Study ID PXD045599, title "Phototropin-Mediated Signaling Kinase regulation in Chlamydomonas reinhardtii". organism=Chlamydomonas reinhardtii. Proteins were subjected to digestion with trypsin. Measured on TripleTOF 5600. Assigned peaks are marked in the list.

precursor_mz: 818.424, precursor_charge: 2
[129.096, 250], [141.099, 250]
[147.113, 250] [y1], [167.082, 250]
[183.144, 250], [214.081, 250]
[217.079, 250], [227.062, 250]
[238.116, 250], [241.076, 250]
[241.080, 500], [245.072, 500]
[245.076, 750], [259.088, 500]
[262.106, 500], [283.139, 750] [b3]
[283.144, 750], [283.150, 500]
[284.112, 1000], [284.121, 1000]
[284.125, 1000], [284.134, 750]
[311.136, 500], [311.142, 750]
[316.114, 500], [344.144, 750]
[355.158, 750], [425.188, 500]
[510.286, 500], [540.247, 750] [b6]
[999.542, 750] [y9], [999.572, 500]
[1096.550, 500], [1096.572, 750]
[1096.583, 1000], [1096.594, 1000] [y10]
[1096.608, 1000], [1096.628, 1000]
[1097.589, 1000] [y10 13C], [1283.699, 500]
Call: NAPADAPPAVDLDLEK (90%)
Molecular formula: C71H114N18O26; Theoretical neutral mass: 1634.8152 Da; Matched intensity: 19%; Backbone bonds with an ion: 4 of 15; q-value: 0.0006; Taxon: Chlamydomonas reinhardtii; Order not fixed by the main ion series: N1-P3, A4-A6, P8-E15